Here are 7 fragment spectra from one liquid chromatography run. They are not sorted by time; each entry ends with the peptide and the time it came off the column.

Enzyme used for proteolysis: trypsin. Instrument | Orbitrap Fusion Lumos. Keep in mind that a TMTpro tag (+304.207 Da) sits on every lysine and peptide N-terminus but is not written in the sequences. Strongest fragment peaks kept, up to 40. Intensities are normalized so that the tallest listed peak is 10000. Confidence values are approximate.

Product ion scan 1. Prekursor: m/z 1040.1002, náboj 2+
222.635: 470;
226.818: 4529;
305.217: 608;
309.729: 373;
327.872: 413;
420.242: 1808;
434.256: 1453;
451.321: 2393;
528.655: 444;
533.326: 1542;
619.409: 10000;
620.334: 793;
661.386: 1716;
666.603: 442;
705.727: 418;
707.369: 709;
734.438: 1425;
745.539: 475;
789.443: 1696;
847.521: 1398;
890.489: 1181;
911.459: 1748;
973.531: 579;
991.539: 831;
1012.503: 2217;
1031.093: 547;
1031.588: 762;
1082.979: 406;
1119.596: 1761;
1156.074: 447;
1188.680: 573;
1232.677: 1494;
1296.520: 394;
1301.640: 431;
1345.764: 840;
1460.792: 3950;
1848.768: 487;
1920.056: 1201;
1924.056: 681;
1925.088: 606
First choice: DLQQTTQLLDPAK
Estimated confidence: 99%
Fragment assignments:
| m/z | ion |
|---|---|
| 305.22 | cleaved tag |
| 420.24 | b1 |
| 451.32 | y1 |
| 533.33 | b2 |
| 619.41 | y3 |
| 661.39 | b3 |
| 734.44 | y4 |
| 789.44 | b4 |
| 847.52 | y5 |
| 890.49 | b5 |
| 973.53 | b6-H2O |
| 991.54 | b6 |
| 1031.09 | parent-H2O++ |
| 1031.59 | parent-NH3++ |
| 1119.60 | b7 |
| 1232.68 | b8 |
| 1345.76 | b9 |
| 1460.79 | b10 |
RT (min): 72.7

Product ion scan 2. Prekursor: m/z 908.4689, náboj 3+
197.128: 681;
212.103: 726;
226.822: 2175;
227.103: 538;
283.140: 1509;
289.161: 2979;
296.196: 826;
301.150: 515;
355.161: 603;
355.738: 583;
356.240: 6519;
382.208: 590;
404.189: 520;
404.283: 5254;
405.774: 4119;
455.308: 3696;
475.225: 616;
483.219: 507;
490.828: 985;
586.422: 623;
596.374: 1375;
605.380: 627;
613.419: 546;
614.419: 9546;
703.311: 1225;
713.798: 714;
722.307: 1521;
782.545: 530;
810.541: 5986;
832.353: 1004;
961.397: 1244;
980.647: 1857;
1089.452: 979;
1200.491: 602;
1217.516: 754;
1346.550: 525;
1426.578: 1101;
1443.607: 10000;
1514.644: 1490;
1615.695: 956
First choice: VPLPVVAQTAPEQQEENNADNR
Estimated confidence: 99%
Fragment assignments:
| m/z | ion |
|---|---|
| 197.13 | int PV |
| 227.10 | int PE |
| 283.14 | int AQT-H2O |
| 289.16 | y2 |
| 296.20 | int PVV |
| 301.15 | int AQT |
| 355.16 | int PEQ |
| 404.19 | y3 |
| 404.28 | b1 |
| 475.23 | y4 |
| 483.22 | int PEQQ |
| 586.42 | a3 |
| 614.42 | b3 |
| 703.31 | y6 |
| 713.80 | y12-NH3++ |
| 722.31 | y12++ |
| 782.55 | a5 |
| 810.54 | b5 |
| 832.35 | y7 |
| 961.40 | y8 |
| 980.65 | b7 |
| 1089.45 | y9 |
| 1200.49 | y10-NH3 |
| 1217.52 | y10 |
| 1346.55 | y11 |
| 1426.58 | y12-NH3 |
| 1443.61 | y12 |
| 1514.64 | y13 |
| 1615.70 | y14 |
RT (min): 68.9

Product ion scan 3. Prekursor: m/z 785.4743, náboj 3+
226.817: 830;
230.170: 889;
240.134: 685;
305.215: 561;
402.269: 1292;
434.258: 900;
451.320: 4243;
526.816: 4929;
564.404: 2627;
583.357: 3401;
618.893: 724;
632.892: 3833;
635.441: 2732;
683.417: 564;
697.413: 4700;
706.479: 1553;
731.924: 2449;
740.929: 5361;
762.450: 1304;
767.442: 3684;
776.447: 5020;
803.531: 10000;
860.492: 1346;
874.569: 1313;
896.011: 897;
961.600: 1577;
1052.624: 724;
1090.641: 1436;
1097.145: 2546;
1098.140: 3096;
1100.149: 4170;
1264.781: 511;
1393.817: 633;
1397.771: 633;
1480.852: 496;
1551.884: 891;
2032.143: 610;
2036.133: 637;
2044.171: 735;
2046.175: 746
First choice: EAKDLVESAPAALK
Estimated confidence: 99%
Fragment assignments:
| m/z | ion |
|---|---|
| 240.13 | int APA |
| 305.22 | cleaved tag |
| 402.27 | y5++ |
| 434.26 | b1 |
| 451.32 | y1 |
| 526.82 | b4++ |
| 564.40 | y2 |
| 583.36 | b5++ |
| 632.89 | b6++ |
| 635.44 | y3 |
| 697.41 | b7++ |
| 706.48 | y4 |
| 731.92 | b8-H2O++ |
| 740.93 | b8++ |
| 767.44 | b9-H2O++ |
| 776.45 | b9++ |
| 803.53 | y5 |
| 860.49 | b11++ |
| 874.57 | y6 |
| 896.01 | b12++ |
| 961.60 | y7 |
| 1052.62 | b4 |
| 1090.64 | y8 |
| 1264.78 | b6 |
| 1393.82 | b7 |
| 1480.85 | b8 |
| 1551.88 | b9 |
RT (min): 68.4

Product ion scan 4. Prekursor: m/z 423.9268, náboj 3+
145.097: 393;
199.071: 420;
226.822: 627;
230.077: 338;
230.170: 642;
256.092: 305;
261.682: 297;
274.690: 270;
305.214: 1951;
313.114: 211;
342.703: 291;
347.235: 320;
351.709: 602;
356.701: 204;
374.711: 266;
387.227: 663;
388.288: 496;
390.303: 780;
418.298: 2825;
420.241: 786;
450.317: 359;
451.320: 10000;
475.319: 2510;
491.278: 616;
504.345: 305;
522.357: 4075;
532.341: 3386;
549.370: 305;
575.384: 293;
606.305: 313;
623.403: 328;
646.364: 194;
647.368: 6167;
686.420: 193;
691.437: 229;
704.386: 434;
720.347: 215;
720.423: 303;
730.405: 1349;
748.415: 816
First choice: LGGDTAK
Estimated confidence: 99%
Fragment assignments:
| m/z | ion |
|---|---|
| 230.08 | int GGD |
| 261.68 | y2++ |
| 305.21 | cleaved tag |
| 390.30 | a1 |
| 418.30 | b1 |
| 451.32 | y1 |
| 475.32 | b2 |
| 504.35 | a3 |
| 522.36 | y2 |
| 532.34 | b3 |
| 623.40 | y3 |
| 647.37 | b4 |
| 720.42 | y4-H2O |
| 730.41 | b5-H2O |
| 748.42 | b5 |
RT (min): 44.7

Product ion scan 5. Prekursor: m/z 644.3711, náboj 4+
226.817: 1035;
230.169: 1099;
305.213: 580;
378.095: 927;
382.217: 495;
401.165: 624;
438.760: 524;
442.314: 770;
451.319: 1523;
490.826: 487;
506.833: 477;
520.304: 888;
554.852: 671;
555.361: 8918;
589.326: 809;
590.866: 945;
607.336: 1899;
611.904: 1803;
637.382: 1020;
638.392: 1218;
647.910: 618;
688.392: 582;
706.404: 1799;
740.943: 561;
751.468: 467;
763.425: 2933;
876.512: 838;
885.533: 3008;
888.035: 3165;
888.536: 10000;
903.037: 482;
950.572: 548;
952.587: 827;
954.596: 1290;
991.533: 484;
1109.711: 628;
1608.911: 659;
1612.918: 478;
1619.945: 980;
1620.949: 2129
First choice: SGASVGIDDM[+15.9949]VIPEKK
Estimated confidence: 99%
Fragment assignments:
| m/z | ion |
|---|---|
| 305.21 | cleaved tag |
| 378.10 | int DDM[+15.9949] |
| 401.17 | int GIDD |
| 442.31 | y2++ |
| 451.32 | y1 |
| 506.83 | y3++ |
| 520.30 | b3 |
| 555.36 | y4++ |
| 589.33 | b4-H2O |
| 607.34 | b4 |
| 611.90 | y5++ |
| 688.39 | b5-H2O |
| 706.40 | b5 |
| 763.43 | b6 |
| 876.51 | b7 |
| 991.53 | b8 |
| 1109.71 | y4 |
RT (min): 62.0

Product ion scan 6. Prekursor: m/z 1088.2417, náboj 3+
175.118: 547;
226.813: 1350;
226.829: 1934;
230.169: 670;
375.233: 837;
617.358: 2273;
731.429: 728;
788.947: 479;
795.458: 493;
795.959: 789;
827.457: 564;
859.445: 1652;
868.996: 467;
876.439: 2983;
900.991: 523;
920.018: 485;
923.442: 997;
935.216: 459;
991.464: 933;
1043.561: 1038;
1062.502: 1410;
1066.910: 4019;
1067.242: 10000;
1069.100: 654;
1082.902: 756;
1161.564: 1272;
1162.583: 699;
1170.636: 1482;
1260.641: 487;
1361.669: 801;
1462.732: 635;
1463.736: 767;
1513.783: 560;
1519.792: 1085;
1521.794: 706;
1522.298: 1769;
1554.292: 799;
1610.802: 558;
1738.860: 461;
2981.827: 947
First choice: M[+15.9949]NELDGIKQFTTVVADSGDIESIR
Estimated confidence: 99%
Fragment assignments:
| m/z | ion |
|---|---|
| 175.12 | y1 |
| 375.23 | y3 |
| 617.36 | y5 |
| 827.46 | b9++ |
| 859.45 | b5-CH4SO |
| 876.44 | y8 |
| 900.99 | b10++ |
| 923.44 | b5 |
| 991.46 | y9 |
| 1062.50 | y10 |
| 1066.91 | parent-CH4SO+++ |
| 1067.24 | parent-CH4SO+++ isotope |
| 1161.56 | y11 |
| 1170.64 | y19++ |
| 1260.64 | y12 |
| 1462.73 | y14 |
| 1463.74 | y14 isotope |
RT (min): 86.2

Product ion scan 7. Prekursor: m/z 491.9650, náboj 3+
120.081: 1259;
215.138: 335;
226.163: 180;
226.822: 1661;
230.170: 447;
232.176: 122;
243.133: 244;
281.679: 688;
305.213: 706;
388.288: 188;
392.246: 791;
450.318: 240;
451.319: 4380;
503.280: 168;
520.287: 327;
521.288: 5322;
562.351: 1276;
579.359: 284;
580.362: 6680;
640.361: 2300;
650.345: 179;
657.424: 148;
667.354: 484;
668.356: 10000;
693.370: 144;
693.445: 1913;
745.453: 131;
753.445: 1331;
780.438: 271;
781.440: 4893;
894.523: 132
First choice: SEFLIEK
Estimated confidence: 98%
Fragment assignments:
| m/z | ion |
|---|---|
| 120.08 | F immonium |
| 215.14 | int IE-CO |
| 226.16 | y1++ |
| 243.13 | int IE |
| 281.68 | y2-H2O++ |
| 305.21 | cleaved tag |
| 392.25 | b1 |
| 451.32 | y1 |
| 503.28 | b2-H2O |
| 521.29 | b2 |
| 562.35 | y2-H2O |
| 580.36 | y2 |
| 640.36 | a3 |
| 650.35 | b3-H2O |
| 668.36 | b3 |
| 693.45 | y3 |
| 753.45 | a4 |
| 781.44 | b4 |
| 894.52 | b5 |
RT (min): 69.8